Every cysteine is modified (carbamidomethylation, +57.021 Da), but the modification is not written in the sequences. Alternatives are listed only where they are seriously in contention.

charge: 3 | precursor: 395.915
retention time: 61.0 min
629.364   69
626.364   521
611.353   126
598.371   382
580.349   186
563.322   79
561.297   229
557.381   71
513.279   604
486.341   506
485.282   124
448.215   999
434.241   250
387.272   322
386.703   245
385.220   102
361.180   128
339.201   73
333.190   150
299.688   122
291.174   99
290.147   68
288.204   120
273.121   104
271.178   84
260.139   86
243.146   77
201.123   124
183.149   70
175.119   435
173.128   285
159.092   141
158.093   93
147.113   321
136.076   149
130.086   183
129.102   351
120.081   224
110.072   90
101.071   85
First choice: KTLANTAVVIR (0.99)
PTMs: none | Molecular formula: C52H96N16O15 | Explained intensity: 22% | Backbone bonds with an ion: 5 of 10 | From protein: Plasma membrane ATPase 1 (PMA1, P05030) | Protein positions: 174-184 | Measured neutral mass: 1184.723 Da | Stretches of unproven order: K1-T6
Fragment ions:
629.364   69 b6
626.364   521 n/a
611.353   126 b6-H2O
598.371   382 n/a
580.349   186 n/a
563.322   79 n/a
561.297   229 n/a
557.381   71 y5
513.279   604 n/a
486.341   506 y4
485.282   124 n/a
448.215   999 n/a
434.241   250 n/a
387.272   322 y3
386.703   245 n/a
385.220   102 n/a
361.180   128 n/a
339.201   73 n/a
333.190   150 n/a
299.688   122 n/a
291.174   99 n/a
290.147   68 n/a
288.204   120 y2
273.121   104 n/a
271.178   84 y2-NH3
260.139   86 n/a
243.146   77 n/a
201.123   124 n/a
183.149   70 n/a
175.119   435 y1
173.128   285 n/a
159.092   141 n/a
158.093   93 y1-NH3
147.113   321 n/a
136.076   149 n/a
130.086   183 n/a
129.102   351 n/a
120.081   224 n/a
110.072   90 n/a
101.071   85 n/a
Probably mixed in: LRDQLLSADR [z=3] - y2 290.147, b3 385.220, y4 448.215, b4 513.279, y5 561.297, b5 626.364

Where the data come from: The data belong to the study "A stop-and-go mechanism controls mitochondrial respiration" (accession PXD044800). The sample derives from Saccharomyces cerevisiae. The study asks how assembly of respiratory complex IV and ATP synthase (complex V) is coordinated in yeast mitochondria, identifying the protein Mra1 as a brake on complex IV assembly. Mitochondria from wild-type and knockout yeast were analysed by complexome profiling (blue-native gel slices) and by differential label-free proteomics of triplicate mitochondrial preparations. Protein cleavage by trypsin. The instrument used was Orbitrap Exploris 480.